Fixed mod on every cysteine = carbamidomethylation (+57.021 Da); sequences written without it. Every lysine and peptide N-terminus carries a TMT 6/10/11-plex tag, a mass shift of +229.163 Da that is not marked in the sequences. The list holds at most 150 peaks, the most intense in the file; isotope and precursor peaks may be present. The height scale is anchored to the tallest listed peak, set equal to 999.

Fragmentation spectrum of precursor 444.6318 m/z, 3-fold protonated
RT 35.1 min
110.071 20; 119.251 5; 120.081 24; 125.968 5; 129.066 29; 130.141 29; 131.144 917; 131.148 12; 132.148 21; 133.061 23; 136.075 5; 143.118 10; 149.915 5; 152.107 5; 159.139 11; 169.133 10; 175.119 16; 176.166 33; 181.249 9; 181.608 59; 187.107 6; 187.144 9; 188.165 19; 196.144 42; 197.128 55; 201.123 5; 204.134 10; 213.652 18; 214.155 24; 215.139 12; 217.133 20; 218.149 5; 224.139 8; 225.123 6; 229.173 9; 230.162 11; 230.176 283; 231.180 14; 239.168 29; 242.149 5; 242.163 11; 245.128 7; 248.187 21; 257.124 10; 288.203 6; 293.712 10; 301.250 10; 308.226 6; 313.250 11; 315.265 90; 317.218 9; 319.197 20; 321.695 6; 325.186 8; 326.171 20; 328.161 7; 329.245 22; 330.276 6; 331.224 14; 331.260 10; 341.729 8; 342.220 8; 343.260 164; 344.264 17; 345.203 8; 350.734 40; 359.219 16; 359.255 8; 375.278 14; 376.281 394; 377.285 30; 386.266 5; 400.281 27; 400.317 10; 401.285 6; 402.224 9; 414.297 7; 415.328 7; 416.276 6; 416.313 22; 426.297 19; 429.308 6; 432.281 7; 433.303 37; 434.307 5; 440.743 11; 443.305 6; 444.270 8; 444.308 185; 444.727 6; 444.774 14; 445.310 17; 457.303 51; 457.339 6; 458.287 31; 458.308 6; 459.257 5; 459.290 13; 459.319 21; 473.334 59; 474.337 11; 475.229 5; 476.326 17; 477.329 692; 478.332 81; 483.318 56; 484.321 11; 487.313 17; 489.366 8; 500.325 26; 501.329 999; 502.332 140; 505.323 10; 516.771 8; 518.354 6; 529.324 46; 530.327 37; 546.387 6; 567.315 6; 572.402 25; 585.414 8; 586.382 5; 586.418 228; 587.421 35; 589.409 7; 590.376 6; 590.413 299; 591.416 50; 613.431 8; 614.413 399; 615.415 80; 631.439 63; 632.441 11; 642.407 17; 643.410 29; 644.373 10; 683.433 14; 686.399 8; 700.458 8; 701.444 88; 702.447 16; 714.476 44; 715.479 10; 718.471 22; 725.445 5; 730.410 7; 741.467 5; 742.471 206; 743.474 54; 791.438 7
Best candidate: ITGIQITK
Certainty: almost certain, 99%
Other candidates: none close
Calculated mass: 1330.8590 Da; Intensity explained: 73%; Cleavages seen: 6 of 7; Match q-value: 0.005; From protein: Autonomous glycyl radical cofactor (grcA, P68067); Position in protein: 2-9; Protein's organism: Escherichia coli; Neutral mass: 1330.874 Da
Marked peaks: b3 at 501.329; tag reporter at 131.144; y2 at 477.329; b4 at 614.413; y1 at 376.281; y3 at 590.413; a4 at 586.418; b5 at 742.471; b1 at 343.260; b3 iso1 at 502.332; a1 at 315.265; y4-NH3 at 701.444; y2 iso1 at 478.332; b4 iso1 at 615.415; a3 at 473.334; b3-H2O at 483.318; b5 iso1 at 743.474; y3 iso1 at 591.416; a5 at 714.476; y4-H2O++ at 350.734; a4 iso1 at 587.421; y1 iso1 at 377.285; y2++ at 239.168; tag reporter at 130.141; y3-H2O at 572.402; a2 at 416.313; y4 at 718.471; tag reporter iso1 at 132.148; y2-H2O at 459.319; b2-H2O at 426.297; b1 iso1 at 344.264; y4-NH3 iso1 at 702.447; tag reporter at 131.148; y2-H2O++ at 230.162; b3-H2O iso1 at 484.321; a3 iso1 at 474.337; a5 iso1 at 715.479; y1-NH3 at 359.255; y4-H2O at 700.458; y5++ at 416.276; b5-NH3 at 725.445

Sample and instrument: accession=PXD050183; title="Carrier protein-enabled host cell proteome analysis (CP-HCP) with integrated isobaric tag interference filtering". The sample was taken from Escherichia coli. Sample details: strain: DH5-alpha; material: cell lysate digest; medium: LB broth. The proteins underwent trypsin digestion. Note that the data were acquired on Orbitrap Fusion with HCD fragmentation.